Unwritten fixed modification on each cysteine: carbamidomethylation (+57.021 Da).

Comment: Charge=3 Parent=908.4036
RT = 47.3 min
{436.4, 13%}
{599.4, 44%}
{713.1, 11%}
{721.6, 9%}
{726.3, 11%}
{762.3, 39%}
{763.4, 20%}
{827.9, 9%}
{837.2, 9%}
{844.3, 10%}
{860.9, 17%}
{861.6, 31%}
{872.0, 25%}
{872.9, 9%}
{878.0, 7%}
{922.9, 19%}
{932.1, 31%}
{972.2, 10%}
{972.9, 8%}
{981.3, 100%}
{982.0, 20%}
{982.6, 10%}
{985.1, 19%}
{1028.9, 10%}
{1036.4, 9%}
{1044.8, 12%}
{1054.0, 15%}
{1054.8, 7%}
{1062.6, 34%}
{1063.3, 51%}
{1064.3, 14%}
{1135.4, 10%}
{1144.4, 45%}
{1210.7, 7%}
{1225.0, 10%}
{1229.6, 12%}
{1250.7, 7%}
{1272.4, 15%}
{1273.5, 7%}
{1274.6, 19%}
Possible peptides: {"SSSTAYM(ox)QLSSLTSEDSAVYYCTR": "probable, 90%"}
Modified residues: oxidation on M7
Elemental formula: C113H175N29O45S2
Calculated monoisotopic mass: 2722.1738 Da
Explained intensity: 57%
Residues whose order the peaks leave open: S1-L9, S10-L12, T13-V19, T23-R24
Assigned peaks: 599.4 (y4); 726.3 (y12++); 762.3 (y5); 763.4 (y5 13C); 922.9 (b18-H2O++); 932.1 (y7 or b18++); 981.3 (b19++); 985.1 (b9); 1054.0 (b20-H2O++); 1063.3 (b20++); 1135.4 (b21-H2O++); 1144.4 (b21++); 1225.0 (b22++); 1272.4 (b12); 1273.5 (b12 13C)

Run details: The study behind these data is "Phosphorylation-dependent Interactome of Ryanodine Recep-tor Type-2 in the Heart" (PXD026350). Species sampled: Mus musculus. Recorded for this sample: material: heart ventricle lysate. Proteins were proteolysed with trypsin. Instrument and fragmentation method: LTQ Orbitrap Discovery, CID. Expect fragment mass errors of up to 0.5 m/z.